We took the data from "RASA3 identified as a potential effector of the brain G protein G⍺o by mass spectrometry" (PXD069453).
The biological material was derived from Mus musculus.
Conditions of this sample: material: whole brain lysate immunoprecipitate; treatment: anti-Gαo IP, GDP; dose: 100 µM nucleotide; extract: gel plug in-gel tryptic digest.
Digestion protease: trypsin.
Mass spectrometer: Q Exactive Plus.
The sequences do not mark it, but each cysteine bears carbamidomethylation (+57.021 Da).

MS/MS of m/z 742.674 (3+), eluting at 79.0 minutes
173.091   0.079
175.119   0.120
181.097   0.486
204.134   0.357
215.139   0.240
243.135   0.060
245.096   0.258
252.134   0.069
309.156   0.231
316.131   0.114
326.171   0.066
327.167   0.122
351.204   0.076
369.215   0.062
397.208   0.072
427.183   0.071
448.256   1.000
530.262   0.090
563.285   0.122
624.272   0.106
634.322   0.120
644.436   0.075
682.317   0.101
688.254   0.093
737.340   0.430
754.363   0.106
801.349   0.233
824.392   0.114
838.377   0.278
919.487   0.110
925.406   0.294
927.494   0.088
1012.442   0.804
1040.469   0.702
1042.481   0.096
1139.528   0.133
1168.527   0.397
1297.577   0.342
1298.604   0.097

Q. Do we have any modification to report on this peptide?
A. Yes, it has oxidation on M1.

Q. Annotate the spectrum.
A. 181.097 b2-CH4SO, 204.134 y2, 245.096 b2, 252.134 b3-CH4SO, 316.131 b3, 351.204 y3, 427.183 internal PAEE, 448.256 y4, 688.254 b6, 737.340 y6, 801.349 b7, 838.377 y7, 925.406 y8, 1012.442 y9, 1040.469 b19^2, 1168.527 y11, 1297.577 y12

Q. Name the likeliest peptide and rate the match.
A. M[Oxidation]PAEENLKEGVSSTCEPFGK
Probability correct: 0.99

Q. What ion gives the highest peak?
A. The ion y4 gives the peak at m/z 448.256; it corresponds to the last 4 residues (PFGK), charge 1+.

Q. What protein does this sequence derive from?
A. Synaptosomal-associated protein 47 (Snap47, Q8R570), residues 186 to 205.

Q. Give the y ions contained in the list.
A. y2, y3, y4, y6, y7, y8, y9, y11 and y12.

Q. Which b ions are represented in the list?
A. b2, b3, b6, b7 and b19.